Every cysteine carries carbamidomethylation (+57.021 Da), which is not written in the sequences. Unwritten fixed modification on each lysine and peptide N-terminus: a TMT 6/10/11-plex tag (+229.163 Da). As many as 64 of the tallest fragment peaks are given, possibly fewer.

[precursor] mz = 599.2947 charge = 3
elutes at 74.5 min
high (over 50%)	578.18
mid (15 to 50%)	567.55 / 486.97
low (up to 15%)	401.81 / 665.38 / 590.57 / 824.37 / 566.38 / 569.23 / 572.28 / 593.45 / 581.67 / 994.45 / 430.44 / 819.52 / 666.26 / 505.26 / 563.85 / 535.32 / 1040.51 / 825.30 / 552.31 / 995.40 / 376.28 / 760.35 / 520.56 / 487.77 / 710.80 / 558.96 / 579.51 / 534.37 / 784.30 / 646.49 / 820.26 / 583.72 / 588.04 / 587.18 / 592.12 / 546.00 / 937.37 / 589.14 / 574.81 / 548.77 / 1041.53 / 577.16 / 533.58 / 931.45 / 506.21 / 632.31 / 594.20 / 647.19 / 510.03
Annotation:
  376.28 y1 +K
  505.26 y2 +E
  665.38 y3 +C
  401.81 y4++ +H
  486.97 y6++ +LG
  824.37 b6
  994.45 b8 +LG
  566.38 b9++ +H
  535.32 y7-H2O++
  506.21 y2 13C
  666.26 y3 13C
  825.30 b6 13C
  995.40 b8 13C
Peptide call: M[+15.9949]GSTSDLGHCEK [99%]
Modified residues: oxidation on M1 | Molecular formula: C67[13C]8H124N18[15N]2O26S2 | Error: -1.3 ppm | Intensity explained: 25% | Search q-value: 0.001 | Precursor neutral mass: 1794.862 Da | Order not fixed by the main ion series: M1-D6, L7-G8

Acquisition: The sample material stems from Rattus norvegicus. Sample conditions: strain: Han Wistar (RjHan:WI); time: 12 weeks on diet; diet: CDAA and CSAA animals mixed in one TMT plex. The digesting enzyme was trypsin. MS/MS on Orbitrap Fusion Lumos, fragmentation by CID. Expect fragment mass errors of up to 0.5 m/z.